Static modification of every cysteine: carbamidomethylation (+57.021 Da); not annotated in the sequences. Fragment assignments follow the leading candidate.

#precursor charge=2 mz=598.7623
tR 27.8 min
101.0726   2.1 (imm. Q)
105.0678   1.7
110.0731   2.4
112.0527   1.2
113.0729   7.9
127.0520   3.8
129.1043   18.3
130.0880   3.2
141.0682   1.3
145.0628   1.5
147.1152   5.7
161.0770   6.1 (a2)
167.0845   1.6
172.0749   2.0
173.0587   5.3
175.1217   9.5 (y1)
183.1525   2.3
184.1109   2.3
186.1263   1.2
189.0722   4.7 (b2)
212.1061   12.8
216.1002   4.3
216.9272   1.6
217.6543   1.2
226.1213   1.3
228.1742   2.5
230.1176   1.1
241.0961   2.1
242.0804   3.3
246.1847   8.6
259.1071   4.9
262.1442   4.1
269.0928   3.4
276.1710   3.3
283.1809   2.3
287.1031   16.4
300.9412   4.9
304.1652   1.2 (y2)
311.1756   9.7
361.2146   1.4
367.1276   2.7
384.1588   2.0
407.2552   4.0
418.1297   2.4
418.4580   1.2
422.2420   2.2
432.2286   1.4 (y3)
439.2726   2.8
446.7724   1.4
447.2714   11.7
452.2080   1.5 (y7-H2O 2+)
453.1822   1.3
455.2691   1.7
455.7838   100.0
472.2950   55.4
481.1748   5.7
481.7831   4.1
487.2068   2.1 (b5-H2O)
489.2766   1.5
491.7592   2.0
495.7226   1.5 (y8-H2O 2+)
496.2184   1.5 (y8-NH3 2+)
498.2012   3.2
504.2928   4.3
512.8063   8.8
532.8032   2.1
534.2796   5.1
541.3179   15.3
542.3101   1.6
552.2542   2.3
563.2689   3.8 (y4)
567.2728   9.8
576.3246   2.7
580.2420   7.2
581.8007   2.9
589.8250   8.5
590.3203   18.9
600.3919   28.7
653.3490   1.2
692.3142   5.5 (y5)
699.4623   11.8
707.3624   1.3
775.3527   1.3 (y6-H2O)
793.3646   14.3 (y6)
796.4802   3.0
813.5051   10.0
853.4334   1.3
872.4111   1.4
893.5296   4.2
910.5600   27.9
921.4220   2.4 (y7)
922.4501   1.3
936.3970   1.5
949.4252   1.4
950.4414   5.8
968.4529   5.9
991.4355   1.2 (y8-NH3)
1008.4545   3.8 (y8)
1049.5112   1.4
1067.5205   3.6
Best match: GMSQTEMQER (confidence 0.90)
Modifications: none; Theoretical neutral mass: 1195.4962 Da; Mass error: +11.6 ppm; Intensity explained: 10%; Residues the ladder does not order: G1-M2

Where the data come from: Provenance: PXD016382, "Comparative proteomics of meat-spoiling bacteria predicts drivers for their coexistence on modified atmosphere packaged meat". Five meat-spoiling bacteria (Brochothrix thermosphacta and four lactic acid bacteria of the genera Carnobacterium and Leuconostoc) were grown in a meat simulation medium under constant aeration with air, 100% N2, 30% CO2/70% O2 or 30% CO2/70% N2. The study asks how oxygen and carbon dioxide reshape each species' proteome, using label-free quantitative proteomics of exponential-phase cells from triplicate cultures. Digestion enzyme: trypsin. Precursors were fragmented using HCD; instrument: Q Exactive HF-X.